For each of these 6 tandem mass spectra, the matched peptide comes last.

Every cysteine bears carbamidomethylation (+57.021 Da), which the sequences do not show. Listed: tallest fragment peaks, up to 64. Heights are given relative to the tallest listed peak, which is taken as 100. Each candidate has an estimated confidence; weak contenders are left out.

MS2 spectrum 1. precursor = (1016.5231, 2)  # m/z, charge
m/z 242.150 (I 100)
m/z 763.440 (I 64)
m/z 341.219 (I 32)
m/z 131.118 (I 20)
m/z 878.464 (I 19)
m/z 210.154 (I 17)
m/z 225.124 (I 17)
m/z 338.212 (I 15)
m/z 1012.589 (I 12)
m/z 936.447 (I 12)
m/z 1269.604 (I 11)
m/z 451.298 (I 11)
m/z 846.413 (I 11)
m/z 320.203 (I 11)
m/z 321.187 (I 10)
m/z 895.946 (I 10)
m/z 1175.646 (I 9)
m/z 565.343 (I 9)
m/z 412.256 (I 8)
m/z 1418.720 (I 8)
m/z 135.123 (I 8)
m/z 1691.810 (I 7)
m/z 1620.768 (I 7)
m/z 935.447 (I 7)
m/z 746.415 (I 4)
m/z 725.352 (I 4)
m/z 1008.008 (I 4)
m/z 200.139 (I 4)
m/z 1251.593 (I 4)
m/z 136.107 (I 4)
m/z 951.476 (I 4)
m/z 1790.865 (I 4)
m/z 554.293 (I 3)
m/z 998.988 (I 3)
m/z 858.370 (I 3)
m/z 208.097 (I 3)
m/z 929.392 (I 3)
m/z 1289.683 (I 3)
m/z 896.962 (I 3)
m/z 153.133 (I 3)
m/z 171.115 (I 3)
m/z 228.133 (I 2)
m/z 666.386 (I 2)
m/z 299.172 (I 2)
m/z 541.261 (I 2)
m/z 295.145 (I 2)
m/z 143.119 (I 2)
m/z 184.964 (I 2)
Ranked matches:
1. LQVASDENYK[+6.0201]DPTNLQGK[+6.0201] (99%)
Peak assignments:
m/z 242.15: b2
m/z 763.44: y7
m/z 341.22: b3
m/z 878.46: y8
m/z 210.15: y2
m/z 225.12: b2-NH3
m/z 338.21: y3
m/z 1012.59: y9
m/z 1269.60: b11
m/z 451.30: y4
m/z 846.41: y15++
m/z 320.20: y3-H2O
m/z 321.19: y3-NH3
m/z 895.95: y16++
m/z 1175.65: y10
m/z 565.34: y5
m/z 412.26: b4
m/z 1418.72: y12
m/z 135.12: y1-H2O
m/z 1691.81: y15
m/z 1620.77: y14
m/z 746.42: y7-NH3
m/z 725.35: b7-H2O
m/z 1008.01: p-NH3++
m/z 200.14: int. QV-CO
m/z 1251.59: b11-H2O
m/z 136.11: y1-NH3
m/z 951.48: y17-NH3++
m/z 554.29: int. PTNLQ
m/z 1289.68: y11
m/z 153.13: y1
m/z 171.12: int. VA
m/z 228.13: int. QV
m/z 666.39: y6
m/z 299.17: int. QVA
m/z 143.12: int. VA-CO

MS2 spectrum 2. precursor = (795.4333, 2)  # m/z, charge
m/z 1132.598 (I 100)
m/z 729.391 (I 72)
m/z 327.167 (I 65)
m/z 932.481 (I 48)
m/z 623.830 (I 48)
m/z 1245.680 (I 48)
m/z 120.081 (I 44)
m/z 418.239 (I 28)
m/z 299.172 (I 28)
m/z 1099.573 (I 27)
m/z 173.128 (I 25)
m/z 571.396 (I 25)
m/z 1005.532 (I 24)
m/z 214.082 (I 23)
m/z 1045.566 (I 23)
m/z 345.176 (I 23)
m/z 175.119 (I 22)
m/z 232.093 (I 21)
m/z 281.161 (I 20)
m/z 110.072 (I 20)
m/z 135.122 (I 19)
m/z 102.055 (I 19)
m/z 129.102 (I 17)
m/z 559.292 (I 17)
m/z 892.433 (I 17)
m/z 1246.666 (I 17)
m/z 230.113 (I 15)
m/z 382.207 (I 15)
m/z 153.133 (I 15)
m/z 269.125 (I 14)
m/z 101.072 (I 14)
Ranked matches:
1. GSSIISLNQGTHIEK[+6.0201] (90%)
Peak assignments:
m/z 1132.60: y10
m/z 327.17: b4-H2O
m/z 932.48: y8
m/z 1245.68: y11
m/z 214.08: b3-H2O
m/z 1045.57: y9
m/z 345.18: b4
m/z 232.09: b3
m/z 110.07: Imm-H
m/z 135.12: y1-H2O
m/z 102.06: Imm-E
m/z 153.13: y1

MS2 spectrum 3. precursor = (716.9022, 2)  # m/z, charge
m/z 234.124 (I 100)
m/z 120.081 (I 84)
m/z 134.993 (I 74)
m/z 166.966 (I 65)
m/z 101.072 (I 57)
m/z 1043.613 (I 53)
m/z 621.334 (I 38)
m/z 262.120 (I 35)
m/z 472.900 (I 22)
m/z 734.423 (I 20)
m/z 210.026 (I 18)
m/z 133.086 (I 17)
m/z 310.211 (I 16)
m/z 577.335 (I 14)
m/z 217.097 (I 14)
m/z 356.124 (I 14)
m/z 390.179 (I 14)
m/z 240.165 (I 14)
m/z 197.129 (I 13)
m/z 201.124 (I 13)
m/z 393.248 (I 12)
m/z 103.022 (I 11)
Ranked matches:
1. NFQPVIIFSFSK[+6.0201] (85%)
Peak assignments:
m/z 234.12: a2
m/z 120.08: Imm-F
m/z 101.07: Imm-Q
m/z 621.33: y5
m/z 262.12: b2
m/z 734.42: y6
m/z 310.21: int. PVI
m/z 577.34: y10-H2O++
m/z 390.18: b3
m/z 240.17: y2
m/z 197.13: int. PV

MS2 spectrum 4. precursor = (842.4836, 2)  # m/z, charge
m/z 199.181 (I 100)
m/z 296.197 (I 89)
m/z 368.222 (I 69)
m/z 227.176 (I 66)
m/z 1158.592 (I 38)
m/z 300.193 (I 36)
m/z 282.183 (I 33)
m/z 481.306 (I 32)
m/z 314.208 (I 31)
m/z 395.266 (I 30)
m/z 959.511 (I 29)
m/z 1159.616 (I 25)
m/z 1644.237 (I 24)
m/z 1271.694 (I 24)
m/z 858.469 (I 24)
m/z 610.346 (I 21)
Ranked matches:
1. LLSVLAQTFTELSQK[+6.0201] (99%)
Peak assignments:
m/z 199.18: a2
m/z 296.20: b3-H2O
m/z 368.22: y3
m/z 227.18: b2
m/z 1158.59: y10
m/z 300.19: int. LSV
m/z 282.18: int. LSV-H2O
m/z 481.31: y4
m/z 314.21: b3
m/z 395.27: b4-H2O
m/z 959.51: y8
m/z 1271.69: y11
m/z 858.47: y7
m/z 610.35: y5

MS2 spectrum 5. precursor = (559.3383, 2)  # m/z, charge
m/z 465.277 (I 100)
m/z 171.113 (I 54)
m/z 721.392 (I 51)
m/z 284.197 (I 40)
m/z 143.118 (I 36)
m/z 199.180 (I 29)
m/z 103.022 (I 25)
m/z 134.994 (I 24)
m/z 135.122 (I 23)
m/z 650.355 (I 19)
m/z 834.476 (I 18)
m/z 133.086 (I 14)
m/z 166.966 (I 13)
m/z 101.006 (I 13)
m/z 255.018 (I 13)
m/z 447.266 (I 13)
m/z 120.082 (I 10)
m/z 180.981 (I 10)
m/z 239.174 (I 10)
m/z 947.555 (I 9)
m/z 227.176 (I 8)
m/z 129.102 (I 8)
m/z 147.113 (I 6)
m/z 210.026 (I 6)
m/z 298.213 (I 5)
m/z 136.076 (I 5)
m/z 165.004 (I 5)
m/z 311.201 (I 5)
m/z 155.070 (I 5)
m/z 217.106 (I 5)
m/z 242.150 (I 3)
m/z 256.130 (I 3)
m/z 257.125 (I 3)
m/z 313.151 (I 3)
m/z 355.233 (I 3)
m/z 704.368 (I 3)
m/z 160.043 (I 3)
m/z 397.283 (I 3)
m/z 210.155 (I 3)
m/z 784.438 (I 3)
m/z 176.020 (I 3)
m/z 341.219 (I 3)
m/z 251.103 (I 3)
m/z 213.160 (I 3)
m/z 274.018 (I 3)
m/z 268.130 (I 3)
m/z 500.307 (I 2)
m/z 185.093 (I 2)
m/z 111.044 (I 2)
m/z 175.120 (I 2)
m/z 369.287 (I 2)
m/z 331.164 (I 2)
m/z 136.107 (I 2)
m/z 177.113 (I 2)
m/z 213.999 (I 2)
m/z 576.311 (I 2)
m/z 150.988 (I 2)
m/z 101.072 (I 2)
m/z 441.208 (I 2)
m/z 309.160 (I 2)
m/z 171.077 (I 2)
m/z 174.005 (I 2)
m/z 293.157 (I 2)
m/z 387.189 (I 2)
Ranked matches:
1. AVLIAGQPGTGK[+6.0201] (99%)
Peak assignments:
m/z 465.28: y5
m/z 171.11: b2
m/z 721.39: y8
m/z 284.20: b3
m/z 143.12: a2
m/z 199.18: int. LI-CO
m/z 135.12: y1-H2O
m/z 650.36: y7
m/z 834.48: y9
m/z 447.27: y5-H2O
m/z 947.56: y10
m/z 227.18: int. LI
m/z 298.21: int. LIA
m/z 311.20: y3
m/z 242.15: int. IAG
m/z 256.13: int. PGT
m/z 257.13: int. AGQ
m/z 313.15: int. PGTG
m/z 355.23: int. LIAG
m/z 704.37: y8-NH3
m/z 397.28: b4
m/z 210.16: y2
m/z 213.16: int. VL
m/z 369.29: a4
m/z 136.11: y1-NH3
m/z 576.31: y6-NH3
m/z 101.07: Imm-Q

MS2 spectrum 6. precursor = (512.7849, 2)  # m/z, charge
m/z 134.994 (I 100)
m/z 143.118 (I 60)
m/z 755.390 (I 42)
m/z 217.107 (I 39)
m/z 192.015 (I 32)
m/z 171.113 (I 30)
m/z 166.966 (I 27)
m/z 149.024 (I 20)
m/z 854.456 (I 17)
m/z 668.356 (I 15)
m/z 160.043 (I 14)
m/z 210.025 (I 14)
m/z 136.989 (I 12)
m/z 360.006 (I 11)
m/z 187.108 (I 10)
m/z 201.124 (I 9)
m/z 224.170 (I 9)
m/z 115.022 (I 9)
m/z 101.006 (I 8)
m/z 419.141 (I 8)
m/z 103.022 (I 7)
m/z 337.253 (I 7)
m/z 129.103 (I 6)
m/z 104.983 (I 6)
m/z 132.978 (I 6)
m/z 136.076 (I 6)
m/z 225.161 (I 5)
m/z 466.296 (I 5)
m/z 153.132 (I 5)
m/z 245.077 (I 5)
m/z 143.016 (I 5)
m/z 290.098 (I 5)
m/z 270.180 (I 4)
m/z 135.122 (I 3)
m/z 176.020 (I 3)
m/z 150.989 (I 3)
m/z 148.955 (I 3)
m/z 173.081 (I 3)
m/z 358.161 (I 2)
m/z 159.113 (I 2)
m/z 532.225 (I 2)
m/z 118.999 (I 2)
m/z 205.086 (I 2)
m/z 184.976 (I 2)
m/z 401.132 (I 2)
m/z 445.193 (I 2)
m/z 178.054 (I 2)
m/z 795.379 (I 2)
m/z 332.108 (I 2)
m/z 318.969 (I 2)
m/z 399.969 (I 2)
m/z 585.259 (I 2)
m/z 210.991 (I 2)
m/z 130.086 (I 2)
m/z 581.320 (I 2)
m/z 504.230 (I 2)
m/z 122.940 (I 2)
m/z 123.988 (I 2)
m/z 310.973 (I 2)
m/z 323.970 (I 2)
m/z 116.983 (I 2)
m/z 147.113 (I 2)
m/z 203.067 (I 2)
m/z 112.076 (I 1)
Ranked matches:
1. GLVSSDELAK[+6.0201] (99%)
Peak assignments:
m/z 143.12: a2
m/z 755.39: y7
m/z 171.11: b2
m/z 854.46: y8
m/z 668.36: y6
m/z 224.17: y2
m/z 419.14: int. SSDE
m/z 337.25: y3
m/z 466.30: y4
m/z 153.13: y1
m/z 290.10: int. SSD
m/z 270.18: b3
m/z 135.12: y1-H2O
m/z 358.16: int. DEL
m/z 445.19: int. SDEL
m/z 332.11: int. SDE
m/z 581.32: y5

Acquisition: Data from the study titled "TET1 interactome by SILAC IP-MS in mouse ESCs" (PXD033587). Origin (species): Mus musculus. The study asks whether TET1 has catalytic activity-independent functions at bivalent genes in mouse embryonic stem cells by mapping its protein interactome. FLAG-tagged TET1 immunoprecipitates were compared with empty-vector immunoprecipitates by SILAC, in two label-swapped biological replicates. Sample conditions: material: embryonic stem cells; silac mix: Tet1 FLAG IP (light) vs empty vector IP (heavy). The digest was prepared with trypsin. Measured on LTQ Orbitrap Velos (HCD).